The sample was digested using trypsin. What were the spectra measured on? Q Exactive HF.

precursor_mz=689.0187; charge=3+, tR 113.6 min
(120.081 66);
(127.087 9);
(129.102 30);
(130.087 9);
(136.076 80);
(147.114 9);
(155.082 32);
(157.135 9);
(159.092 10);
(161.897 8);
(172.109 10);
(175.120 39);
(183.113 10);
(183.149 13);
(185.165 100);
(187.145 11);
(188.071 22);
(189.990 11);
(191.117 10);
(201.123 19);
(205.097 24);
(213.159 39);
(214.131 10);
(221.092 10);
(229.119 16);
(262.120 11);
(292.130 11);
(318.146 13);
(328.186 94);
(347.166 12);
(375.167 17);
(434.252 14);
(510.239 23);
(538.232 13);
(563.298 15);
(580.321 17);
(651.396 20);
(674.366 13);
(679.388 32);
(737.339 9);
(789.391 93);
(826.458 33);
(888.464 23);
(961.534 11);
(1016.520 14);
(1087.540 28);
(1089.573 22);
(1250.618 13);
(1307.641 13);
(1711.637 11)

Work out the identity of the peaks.
127.087  int(PG-CO)
136.076  Y immonium
155.082  int(PG)
175.120  y1
185.165  a2
201.123  int(DL-CO)
213.159  b2
221.092  int(GY)
229.119  int(DL)
292.130  int(GYA)
318.146  int(PGY)
328.186  b3
375.167  int(PGYG)
434.252  y3
538.232  int(PGYGY)
563.298  y4
789.391  y6
888.464  y7
1016.520  y8
1087.540  y9
1250.618  y10
1307.641  y11

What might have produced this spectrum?
  LVDLPGYGYAQVPEEMKR - 99%

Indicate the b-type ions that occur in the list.
b2 and b3.